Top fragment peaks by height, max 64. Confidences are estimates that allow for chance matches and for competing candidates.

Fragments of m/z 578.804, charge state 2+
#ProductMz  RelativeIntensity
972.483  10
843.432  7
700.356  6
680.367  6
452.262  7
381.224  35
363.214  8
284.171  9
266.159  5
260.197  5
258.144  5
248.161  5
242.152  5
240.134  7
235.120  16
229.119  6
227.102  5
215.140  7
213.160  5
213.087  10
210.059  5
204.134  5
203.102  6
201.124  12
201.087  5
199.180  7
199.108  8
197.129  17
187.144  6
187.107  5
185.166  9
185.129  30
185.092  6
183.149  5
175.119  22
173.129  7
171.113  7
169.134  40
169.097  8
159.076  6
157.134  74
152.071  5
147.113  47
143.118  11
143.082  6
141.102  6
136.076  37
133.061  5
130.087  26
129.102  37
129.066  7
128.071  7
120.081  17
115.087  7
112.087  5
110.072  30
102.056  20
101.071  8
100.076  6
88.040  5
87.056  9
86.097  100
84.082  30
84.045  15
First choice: AIEYDLAPHK
Chance of being right: 99%
Modified residues: none
Molecular formula: C53H81N13O16
Explained intensity: 64%
Source protein: Uncharacterized protein (B0379.1, Q9XU45)
Position in protein: 89-98
Protein's organism: Caenorhabditis elegans
Neutral mass: 1155.593 Da
Stretches of unproven order: A1-I2, D5-L6
Matched peaks: 147.11 y1; 284.17 y2; 381.22 y3; 452.26 y4; 680.37 y6; 843.43 y7; 972.48 y8; 185.13 b2; 129.10 y1-H2O; 130.09 y1-NH3; 266.16 y2-H2O; 363.21 y3-H2O; 157.13 a2; 141.10 internal AP-CO; 169.10 internal AP; 201.12 internal DL-CO; 229.12 internal DL; 235.12 internal PH; 84.05 imm(E-H2O); 84.08 imm(K-NH3); 86.10 imm(L/I); 88.04 imm(D); 102.06 imm(E); 110.07 imm(H); 136.08 imm(Y)

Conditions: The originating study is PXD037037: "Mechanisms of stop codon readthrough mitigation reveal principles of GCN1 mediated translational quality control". Species listed for the study: Caenorhabditis elegans and Homo sapiens. Digestion of the proteins employed trypsin. Measured on Q Exactive HF (HCD).